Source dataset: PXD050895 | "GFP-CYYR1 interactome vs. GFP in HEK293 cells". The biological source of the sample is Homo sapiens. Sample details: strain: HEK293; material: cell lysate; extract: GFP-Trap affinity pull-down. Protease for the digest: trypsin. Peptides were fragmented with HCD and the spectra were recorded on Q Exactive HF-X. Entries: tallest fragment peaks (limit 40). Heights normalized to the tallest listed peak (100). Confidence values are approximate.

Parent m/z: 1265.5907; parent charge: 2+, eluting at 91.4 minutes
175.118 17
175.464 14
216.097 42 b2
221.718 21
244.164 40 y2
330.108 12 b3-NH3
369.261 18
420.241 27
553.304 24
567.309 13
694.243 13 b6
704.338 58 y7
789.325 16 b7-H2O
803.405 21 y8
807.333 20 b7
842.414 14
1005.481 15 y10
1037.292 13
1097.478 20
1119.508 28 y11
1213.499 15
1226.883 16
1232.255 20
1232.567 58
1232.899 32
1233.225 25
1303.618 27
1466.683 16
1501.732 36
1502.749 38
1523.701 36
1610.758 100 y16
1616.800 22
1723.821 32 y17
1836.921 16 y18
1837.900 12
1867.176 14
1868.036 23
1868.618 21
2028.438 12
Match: SQMESMLISGYALNCVVGSQGMPK (0.90)
Mods: none
Theoretical neutral mass: 2529.1736 Da
Explained intensity: 41%
Backbone bonds with an ion: 9 of 23
Species: Homo sapiens